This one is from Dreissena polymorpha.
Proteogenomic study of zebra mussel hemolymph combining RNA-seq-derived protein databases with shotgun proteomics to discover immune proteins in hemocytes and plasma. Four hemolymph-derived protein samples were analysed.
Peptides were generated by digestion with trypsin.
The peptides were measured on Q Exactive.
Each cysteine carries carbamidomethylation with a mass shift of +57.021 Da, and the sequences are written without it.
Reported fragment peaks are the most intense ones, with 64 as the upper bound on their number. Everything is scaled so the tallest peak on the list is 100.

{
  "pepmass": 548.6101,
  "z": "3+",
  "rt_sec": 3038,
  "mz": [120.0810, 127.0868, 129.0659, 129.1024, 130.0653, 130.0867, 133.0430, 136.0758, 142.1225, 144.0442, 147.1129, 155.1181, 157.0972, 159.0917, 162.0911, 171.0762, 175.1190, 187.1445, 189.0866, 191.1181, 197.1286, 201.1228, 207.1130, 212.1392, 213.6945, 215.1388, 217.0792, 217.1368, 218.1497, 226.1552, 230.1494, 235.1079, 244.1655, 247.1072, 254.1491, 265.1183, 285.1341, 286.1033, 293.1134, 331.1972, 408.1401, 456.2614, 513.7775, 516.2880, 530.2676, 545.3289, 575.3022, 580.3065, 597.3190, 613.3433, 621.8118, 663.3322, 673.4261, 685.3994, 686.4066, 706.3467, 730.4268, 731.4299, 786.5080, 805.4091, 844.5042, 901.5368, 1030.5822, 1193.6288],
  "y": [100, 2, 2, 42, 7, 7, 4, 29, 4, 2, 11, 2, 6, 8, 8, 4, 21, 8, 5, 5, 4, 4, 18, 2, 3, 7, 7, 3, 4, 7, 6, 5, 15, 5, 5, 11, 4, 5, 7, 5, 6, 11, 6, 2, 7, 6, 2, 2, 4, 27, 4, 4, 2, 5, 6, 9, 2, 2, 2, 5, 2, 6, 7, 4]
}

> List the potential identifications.
FSSEYEDLKTLSPK
Confidence: 99%

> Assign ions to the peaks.
147.1129  y1
244.1655  y2
331.1972  y3
545.3289  y5
673.4261  y6
786.5080  y7
901.5368  y8
1030.5822  y9
597.3190  y10 2+
235.1079  b2
129.1024  y1-H2O
130.0867  y1-NH3
226.1552  y2-H2O
157.0972  y3-H2O 2+
207.1130  a2
187.1445  internal-TL-CO
197.1286  internal-TL-H2O
201.1228  internal-LS
212.1392  internal-KT-H2O
215.1388  internal-TL
230.1494  internal-KT
265.1183  internal-EY-CO
293.1134  internal-EY
408.1401  internal-YED
120.0810  Imm-F
136.0758  Imm-Y

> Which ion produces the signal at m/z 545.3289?
The signal at m/z 545.3289 corresponds to y5, namely the last 5 residues (TLSPK), charge 1+.